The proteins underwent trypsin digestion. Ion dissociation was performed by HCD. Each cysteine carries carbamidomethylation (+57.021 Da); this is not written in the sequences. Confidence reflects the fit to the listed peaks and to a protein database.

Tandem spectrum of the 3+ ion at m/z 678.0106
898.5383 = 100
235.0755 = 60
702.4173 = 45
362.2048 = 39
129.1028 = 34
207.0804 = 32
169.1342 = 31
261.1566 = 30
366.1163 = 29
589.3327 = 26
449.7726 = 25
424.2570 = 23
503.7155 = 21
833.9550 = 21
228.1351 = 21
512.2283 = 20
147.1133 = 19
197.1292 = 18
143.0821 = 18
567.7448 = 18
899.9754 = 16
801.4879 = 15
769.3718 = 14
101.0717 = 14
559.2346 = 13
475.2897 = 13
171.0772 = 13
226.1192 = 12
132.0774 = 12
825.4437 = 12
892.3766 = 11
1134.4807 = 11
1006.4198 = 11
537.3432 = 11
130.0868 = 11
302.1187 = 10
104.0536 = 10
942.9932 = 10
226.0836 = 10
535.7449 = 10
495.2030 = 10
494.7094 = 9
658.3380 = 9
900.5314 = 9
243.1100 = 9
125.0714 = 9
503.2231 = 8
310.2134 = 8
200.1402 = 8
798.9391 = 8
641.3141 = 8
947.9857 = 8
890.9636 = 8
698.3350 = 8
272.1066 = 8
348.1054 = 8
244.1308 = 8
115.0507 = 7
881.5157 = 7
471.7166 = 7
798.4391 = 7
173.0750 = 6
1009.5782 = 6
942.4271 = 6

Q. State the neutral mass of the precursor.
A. With 1.00728 as the proton mass, (m/z − 1.00728) × 3 = 2031.010 Da.

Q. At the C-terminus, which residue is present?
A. K, that is, lysine.

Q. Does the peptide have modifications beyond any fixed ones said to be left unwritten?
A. Yes, the following: oxidation on M1.

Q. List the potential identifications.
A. {"M[Oxidation]SMANRGQNQPVLNITNK": 0.98}

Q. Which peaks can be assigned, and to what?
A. y1 147.1133; y2 261.1566; y3 362.2048; y4 475.2897; y5 589.3327; y6 702.4173; y7 801.4879; y8 898.5383; y8(2+) 449.7726; y14(2+) 798.4391; y15(2+) 833.9550; y17(2+) 942.9932; b2 235.0755; b3 366.1163; b8 892.3766; b9 1006.4198; b9(2+) 503.7155; b10 1134.4807; b10(2+) 567.7448; y1-18 129.1028; y1-17 130.0868; y2-17 244.1308; y8-17 881.5157; y9-17 1009.5782; y15-17(2+) 825.4437; y16-17(2+) 890.9636; b2-64 171.0772; b3-64 302.1187; b3-18 348.1054; b9-64 942.4271; b9-18(2+) 494.7094; b9-17(2+) 495.2030; b10-17(2+) 559.2346; a2 207.0804; int. PV-28 169.1342; int. PV 197.1292; int. LN-28 200.1402; int. QP 226.1192; int. LN 228.1351; int. QN 243.1100; int. PVL 310.2134; int. PVLN 424.2570; int. PVLNI 537.3432; imm. Q 101.0717; imm. M 104.0536; y14(2+)+i 798.9391

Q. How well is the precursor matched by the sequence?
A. The mass error is +5.4 ppm, as the calculated m/z is 678.0069.

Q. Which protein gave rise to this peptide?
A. Carbamoyl-phosphate synthase [ammonia], mitochondrial (CPS1, P31327), residues 311 to 328.

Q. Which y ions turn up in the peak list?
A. y1, y2, y3, y4, y5, y6, y7, y8, y14, y15 and y17.